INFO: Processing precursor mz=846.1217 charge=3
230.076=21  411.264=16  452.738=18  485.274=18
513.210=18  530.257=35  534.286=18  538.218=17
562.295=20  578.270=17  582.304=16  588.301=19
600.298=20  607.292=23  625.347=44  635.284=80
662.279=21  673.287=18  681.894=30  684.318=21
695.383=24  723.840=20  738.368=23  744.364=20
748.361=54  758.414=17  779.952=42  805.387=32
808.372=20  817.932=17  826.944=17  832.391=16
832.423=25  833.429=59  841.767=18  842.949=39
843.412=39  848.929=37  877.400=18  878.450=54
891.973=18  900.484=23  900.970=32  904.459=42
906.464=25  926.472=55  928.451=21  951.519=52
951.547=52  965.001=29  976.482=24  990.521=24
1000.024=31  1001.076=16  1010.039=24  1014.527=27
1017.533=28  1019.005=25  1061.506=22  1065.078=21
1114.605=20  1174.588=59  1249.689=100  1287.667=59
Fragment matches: 1249.689 (y11); 635.284 (b5); 1174.588 (b11); 1287.667 (b12); 926.472 (y8); 748.361 (b6); 951.547 (y18(2+)); 625.347 (y11(2+)); 805.387 (b7); 681.894 (y12(2+)); 1061.506 (b10); 1001.076 (y19(2+))
Matches:
- C[+47.9847]RDLVLGQGALIPLLSQLNEHAK | very low
Precursor neutral mass: 2535.343 Da

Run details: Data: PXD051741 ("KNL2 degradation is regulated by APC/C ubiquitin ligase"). The origin of the sample is Arabidopsis thaliana. The sample: extract: IgG bead affinity purification, in-gel tryptic digest. Protease for the digest: trypsin. Measured on maXis.